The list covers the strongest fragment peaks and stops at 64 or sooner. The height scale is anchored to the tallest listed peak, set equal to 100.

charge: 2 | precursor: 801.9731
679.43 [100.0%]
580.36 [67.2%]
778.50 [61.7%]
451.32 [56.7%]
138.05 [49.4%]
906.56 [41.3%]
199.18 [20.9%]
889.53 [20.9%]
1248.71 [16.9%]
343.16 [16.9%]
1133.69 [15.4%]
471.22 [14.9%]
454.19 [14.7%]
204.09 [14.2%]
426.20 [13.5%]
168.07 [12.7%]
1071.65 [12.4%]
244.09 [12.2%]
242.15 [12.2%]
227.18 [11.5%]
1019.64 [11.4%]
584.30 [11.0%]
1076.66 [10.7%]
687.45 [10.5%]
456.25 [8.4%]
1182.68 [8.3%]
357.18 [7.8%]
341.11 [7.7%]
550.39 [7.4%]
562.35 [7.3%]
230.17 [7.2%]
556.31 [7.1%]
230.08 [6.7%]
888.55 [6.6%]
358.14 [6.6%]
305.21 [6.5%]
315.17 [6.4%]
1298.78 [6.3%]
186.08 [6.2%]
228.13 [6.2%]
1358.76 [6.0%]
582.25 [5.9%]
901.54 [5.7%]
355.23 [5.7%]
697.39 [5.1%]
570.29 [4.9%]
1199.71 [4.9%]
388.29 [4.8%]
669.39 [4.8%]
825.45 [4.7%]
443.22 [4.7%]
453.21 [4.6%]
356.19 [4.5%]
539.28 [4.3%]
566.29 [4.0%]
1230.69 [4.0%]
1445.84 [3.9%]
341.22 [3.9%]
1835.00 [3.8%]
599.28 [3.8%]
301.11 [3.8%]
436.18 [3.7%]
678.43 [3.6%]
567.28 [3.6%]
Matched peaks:
199.18 → a2
227.18 → b2
228.13 → internal QV
230.08 → internal DGG
242.15 → internal LQ
244.09 → internal QD
301.11 → internal QDG
305.21 → tag ion
341.22 → internal LQV
343.16 → internal DGGL
355.23 → b3
356.19 → internal GGLQ
357.18 → internal LQD
358.14 → internal QDGG
451.32 → y1
456.25 → internal QVVE
556.31 → a6
562.35 → y2-H2O
566.29 → b6-H2O
567.28 → b6-NH3
580.36 → y2
584.30 → b6
669.39 → a7
679.43 → y3
697.39 → b7
778.50 → y4
825.45 → b8
888.55 → y5-H2O
889.53 → y5-NH3
906.56 → y5
1019.64 → y6
1076.66 → y7
1133.69 → y8
1248.71 → y9
1358.76 → y10-H2O
Best match: ILQDGGLQVVEK[TMTpro]
Probability correct: 99%
Close rivals: none
Modified residues: a TMTpro tag on K12
Elemental formula: C65[13C]7H124N16[15N]2O22
Share of listed intensity explained: 70%
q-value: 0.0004
Organism: Rattus norvegicus
Order not fixed by the main ion series: none

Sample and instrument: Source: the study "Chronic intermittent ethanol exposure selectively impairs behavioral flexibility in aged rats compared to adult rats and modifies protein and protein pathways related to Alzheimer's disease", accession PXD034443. Sample: Rattus norvegicus. The sample: material: hippocampus; time: young adult (8 weeks old at start); tmt mix: ethanol gavage and water gavage rats; fraction: 21. Protein digestion was performed with trypsin. Instrument | Q Exactive HF.